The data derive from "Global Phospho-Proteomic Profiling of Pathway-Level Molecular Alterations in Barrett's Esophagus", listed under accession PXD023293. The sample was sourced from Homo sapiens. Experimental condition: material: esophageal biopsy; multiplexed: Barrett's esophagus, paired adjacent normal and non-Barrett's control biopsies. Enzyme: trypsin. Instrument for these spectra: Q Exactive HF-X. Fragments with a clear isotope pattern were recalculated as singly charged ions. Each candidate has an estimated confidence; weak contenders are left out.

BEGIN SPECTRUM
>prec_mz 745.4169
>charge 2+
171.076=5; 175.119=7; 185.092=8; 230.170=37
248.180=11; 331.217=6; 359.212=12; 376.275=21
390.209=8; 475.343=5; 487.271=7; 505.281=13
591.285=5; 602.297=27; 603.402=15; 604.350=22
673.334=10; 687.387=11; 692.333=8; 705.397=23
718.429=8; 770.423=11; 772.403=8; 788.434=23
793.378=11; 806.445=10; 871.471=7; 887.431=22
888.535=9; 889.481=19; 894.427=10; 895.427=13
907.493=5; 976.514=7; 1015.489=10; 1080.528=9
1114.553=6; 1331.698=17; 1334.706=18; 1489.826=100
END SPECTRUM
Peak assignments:
| m/z | ion |
|---|---|
| 230.17 | tag ion |
| 331.22 | a1 |
| 359.21 | b1 |
| 376.28 | y1 |
| 475.34 | y2 |
| 487.27 | b2 |
| 602.30 | b3 |
| 603.40 | y3 |
| 673.33 | b4 |
| 718.43 | y4 |
| 772.40 | b5 |
| 887.43 | b6 |
| 888.54 | y6 |
| 1015.49 | b7 |
| 1114.55 | b8 |
| 1489.83 | precursor |
Suggested sequence: (tmt)-EQDAVDQVK(tmt)
Estimated probability: 0.99
Modified residues: a TMT 6/10/11-plex tag on the N-terminus and a TMT 6/10/11-plex tag on K9 | Intensity explained: 52% | Backbone bonds with an ion: 8 of 8 | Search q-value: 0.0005 | Organism: Homo sapiens